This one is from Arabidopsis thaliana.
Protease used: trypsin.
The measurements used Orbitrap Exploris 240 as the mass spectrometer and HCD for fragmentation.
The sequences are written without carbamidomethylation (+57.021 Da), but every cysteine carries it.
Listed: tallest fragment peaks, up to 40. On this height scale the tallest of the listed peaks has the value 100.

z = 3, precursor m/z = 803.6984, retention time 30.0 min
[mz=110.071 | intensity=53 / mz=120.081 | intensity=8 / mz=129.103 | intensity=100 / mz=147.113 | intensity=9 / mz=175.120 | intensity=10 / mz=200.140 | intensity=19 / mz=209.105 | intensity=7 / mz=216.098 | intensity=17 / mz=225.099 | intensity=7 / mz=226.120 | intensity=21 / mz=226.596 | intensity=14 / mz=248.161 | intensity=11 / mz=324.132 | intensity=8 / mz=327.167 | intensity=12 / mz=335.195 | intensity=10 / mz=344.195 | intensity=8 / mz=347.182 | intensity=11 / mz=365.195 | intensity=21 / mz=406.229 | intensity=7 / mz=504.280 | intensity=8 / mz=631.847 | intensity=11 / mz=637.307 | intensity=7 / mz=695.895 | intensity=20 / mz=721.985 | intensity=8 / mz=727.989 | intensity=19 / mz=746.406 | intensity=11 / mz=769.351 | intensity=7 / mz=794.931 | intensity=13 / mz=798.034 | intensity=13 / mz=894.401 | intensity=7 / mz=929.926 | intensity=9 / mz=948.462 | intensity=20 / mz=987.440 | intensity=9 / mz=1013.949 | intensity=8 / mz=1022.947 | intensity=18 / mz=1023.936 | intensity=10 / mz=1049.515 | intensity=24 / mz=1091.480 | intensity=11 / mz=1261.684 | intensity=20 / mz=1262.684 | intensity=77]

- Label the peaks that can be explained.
  175.120  y1+
504.280  y4+
746.406  y6+
948.462  y8+
1049.515  y9+
637.307  y11++
894.401  y15++
929.926  y16++
987.440  y17++
1022.947  y18++
1091.480  y19++
727.989  y19+++
365.195  b3+
1013.949  y18-H2O++
347.182  b3-H2O+
200.140  a2+
324.132  int. HAD
110.071  imm. H
120.081  imm. F

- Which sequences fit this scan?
  NLHADAHDFDSHTSDLEEISR (confident)